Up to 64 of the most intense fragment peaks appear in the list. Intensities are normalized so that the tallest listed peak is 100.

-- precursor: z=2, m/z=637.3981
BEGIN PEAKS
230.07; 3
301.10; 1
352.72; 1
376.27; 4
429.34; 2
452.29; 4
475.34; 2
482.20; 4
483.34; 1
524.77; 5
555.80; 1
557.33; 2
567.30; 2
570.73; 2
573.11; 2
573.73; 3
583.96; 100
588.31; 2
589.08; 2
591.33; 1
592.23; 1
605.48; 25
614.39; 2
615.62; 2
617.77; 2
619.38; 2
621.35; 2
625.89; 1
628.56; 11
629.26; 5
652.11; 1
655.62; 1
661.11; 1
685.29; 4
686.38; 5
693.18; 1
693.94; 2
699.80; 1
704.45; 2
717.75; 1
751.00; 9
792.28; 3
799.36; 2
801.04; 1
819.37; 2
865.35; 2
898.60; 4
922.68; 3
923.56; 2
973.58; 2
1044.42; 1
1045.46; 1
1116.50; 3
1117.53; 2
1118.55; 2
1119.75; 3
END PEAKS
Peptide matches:
1) (+229.16)-AQQELVK(+229.16), strong, 90%
Mods: a TMT 6/10/11-plex tag on the N-terminus and a TMT 6/10/11-plex tag on K7
Elemental formula: C51[13C]8H102N12[15N]2O16
Calculated mass: 1272.7807 Da
Error: +0.7 ppm
Explained intensity: 10%
Cleavages seen: 3 of 6
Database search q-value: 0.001
Protein: Rho GTPase-activating protein 25 (Arhgap25, Q8BYW1)
Residues: 270-276
Residues whose order the peaks leave open: A1-E4
Fragment ions:
y1: 376.27
y2: 475.34
precursor-H2O(2+): 628.56
b4: 686.38
b5: 799.36
b6: 898.60

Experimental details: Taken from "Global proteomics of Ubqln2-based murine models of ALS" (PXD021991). Species in the dataset: Homo sapiens and Mus musculus. Conditions of this sample: material: hippocampus; tmt channels: Ubqln2 knockout and wild type littermates mixed; method: TMT10-plex SPS-MS3, Orbitrap Fusion; fraction: 3. The proteins had been digested by trypsin. How were the ions fragmented? By CID. Low-resolution MS/MS; allow 0.5 m/z on fragment masses.